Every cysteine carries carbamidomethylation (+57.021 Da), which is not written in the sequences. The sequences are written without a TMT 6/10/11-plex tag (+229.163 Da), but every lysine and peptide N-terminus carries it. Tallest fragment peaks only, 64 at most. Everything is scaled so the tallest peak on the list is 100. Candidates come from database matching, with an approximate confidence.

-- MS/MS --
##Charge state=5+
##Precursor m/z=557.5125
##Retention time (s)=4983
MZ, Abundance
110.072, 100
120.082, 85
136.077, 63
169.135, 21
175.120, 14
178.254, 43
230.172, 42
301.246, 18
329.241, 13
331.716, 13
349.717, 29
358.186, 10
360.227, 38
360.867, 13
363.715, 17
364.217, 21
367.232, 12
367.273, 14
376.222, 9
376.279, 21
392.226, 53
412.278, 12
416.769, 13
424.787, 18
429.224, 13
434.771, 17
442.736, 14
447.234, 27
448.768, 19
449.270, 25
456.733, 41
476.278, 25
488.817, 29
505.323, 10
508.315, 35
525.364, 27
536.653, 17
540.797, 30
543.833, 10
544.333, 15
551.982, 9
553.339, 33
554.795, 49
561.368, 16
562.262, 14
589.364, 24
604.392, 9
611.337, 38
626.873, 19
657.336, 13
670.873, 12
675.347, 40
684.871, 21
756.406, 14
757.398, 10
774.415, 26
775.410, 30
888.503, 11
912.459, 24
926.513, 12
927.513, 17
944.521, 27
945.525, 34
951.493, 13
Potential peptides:
1. HYSGTHPVLFYFEQDKK [very high]
Theoretical neutral mass: 2782.5051 Da
Matched intensity: 40%
Bond coverage: 11 of 16
Organism: Desulfitobacterium hafniense
Assignments: 110.072 -> immonium H; 120.082 -> immonium F; 136.077 -> immonium Y; 230.172 -> intact tag; 367.232 -> b1; 367.273 -> y2²⁺; 376.279 -> y1; 424.787 -> y3²⁺; 456.733 -> b6²⁺; 488.817 -> y4²⁺; 544.333 -> y5-H2O²⁺; 553.339 -> y5²⁺; 554.795 -> b8²⁺; 611.337 -> b9²⁺; 626.873 -> y6²⁺; 684.871 -> b10²⁺; 912.459 -> b6

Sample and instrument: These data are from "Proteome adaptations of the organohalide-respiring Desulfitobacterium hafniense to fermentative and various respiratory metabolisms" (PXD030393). The sample originates from Desulfitobacterium hafniense DCB-2. Sample conditions: strain: DCB-2; material: cells; extract: OFF-Gel peptide fraction; fraction: 09. The proteins had been digested by trypsin. Recorded with HCD fragmentation (instrument: Orbitrap Fusion Lumos).